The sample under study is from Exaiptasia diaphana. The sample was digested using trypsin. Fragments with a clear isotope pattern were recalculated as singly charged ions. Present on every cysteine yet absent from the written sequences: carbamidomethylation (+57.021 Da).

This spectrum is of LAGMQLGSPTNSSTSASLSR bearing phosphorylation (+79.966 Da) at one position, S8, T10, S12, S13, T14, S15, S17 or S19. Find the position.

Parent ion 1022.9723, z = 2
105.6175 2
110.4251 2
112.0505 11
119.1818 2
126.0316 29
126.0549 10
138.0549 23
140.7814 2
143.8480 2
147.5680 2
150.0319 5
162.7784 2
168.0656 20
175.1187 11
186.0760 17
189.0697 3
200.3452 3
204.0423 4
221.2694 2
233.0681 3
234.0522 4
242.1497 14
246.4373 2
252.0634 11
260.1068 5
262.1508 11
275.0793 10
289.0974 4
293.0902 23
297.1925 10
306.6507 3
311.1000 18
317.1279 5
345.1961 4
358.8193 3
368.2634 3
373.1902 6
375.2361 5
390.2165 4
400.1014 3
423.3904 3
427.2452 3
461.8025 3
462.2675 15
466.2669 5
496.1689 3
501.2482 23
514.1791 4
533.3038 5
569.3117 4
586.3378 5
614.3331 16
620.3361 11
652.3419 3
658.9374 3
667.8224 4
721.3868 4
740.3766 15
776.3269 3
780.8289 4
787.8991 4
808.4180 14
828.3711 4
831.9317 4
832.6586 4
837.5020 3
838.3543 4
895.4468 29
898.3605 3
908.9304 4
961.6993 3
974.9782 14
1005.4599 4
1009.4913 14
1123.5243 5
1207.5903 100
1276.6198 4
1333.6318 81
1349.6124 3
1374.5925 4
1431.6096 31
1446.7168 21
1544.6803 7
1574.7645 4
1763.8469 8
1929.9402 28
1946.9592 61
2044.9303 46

For b8 at 838.3543 and y12 at 1207.5903, S8 gives a match and placement on T10 gives none. Putting the modification on S8 matches y9 at 895.4468, y10 at 1009.4913 and y12 at 1207.5903; putting it on S12 does not. The observation of y8 at 808.4180, y9 at 895.4468 and y12 at 1207.5903 is consistent with S8 and inconsistent with S13. The location is S8: LAGMQLGS[+79.9663]PTNSSTSASLSR.

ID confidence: secure
Identified fragments: y12 at 1207.5903, y14-H3PO4 at 1333.6318, precursor at 2044.9303, y14 at 1431.6096, y9 at 895.4468, b5 at 501.2482, y15-H3PO4 at 1446.7168, b6 at 614.3331, y4 at 462.2675, b8-H3PO4 at 740.3766, b3 at 242.1497, y8 at 808.4180, y10 at 1009.4913, y6 at 620.3361, y2 at 262.1508, y1 at 175.1187, b4 at 373.1902, a6 at 586.3378, internal MQ at 260.1068, internal GMQ at 317.1279, y3 at 375.2361, y5 at 533.3038, y13-H3PO4 at 1276.6198, y16-H3PO4++ at 787.8991, y16-NH3++ at 828.3711, b8 at 838.3543, y7 at 721.3868, y16-H3PO4 at 1574.7645, a4 at 345.1961, y13 at 1374.5925, internal GM at 189.0697